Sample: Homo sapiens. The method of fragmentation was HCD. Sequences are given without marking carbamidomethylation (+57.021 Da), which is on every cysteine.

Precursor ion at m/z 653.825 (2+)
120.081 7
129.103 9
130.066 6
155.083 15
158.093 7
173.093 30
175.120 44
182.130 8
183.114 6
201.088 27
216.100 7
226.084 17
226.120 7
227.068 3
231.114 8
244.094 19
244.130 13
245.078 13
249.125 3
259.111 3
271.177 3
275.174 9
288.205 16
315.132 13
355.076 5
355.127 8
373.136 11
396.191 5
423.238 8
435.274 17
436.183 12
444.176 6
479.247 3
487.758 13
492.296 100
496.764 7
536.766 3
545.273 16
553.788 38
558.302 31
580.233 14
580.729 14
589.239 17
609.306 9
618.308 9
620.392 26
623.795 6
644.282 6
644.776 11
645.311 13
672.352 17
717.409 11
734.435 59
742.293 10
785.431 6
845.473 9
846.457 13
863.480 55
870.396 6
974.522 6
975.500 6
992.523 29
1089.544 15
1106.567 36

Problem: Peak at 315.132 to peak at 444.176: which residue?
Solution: The residue matching the gap of 129.044 is glutamate (E), residue mass 129.043.

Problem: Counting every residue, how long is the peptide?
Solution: The peptide is 11 residues long.

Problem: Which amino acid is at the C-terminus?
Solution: It is arginine (R).

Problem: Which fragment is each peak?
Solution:
F immonium: 120.081
y1-NH3: 158.093
a2: 173.093
y1: 175.120
b2: 201.088
int EN-CO: 216.100
int EN-H2O: 226.084
int EN: 244.094
y2-NH3: 271.177
y2: 288.205
b3: 315.132
int ENE-H2O: 355.127
int ENE: 373.136
y7-H2O++: 423.238
y3: 435.274
b4: 444.176
y8-H2O++: 487.758
y4: 492.296
y8++: 496.764
y9-NH3++: 545.273
y9++: 553.788
y10-H2O++: 609.306
y10++: 618.308
y5: 620.392
parent-NH3++: 645.311
y6-NH3: 717.409
y6: 734.435
y7-H2O: 845.473
y7-NH3: 846.457
y7: 863.480
y8-NH3: 975.500
y8: 992.523
y9-NH3: 1089.544
y9: 1106.567

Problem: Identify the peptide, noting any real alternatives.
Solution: {"AENEENKGFLR": "secure, 99%"}

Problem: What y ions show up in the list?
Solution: y1, y2, y3, y4, y5, y6, y7, y8, y9 and y10.

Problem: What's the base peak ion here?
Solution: m/z 492.296: y4, the last 4 residues (GFLR), charge 1+.

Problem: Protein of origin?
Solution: Membralin (TMEM259, Q4ZIN3), residues 274 to 284.

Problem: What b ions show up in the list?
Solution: b2, b3 and b4.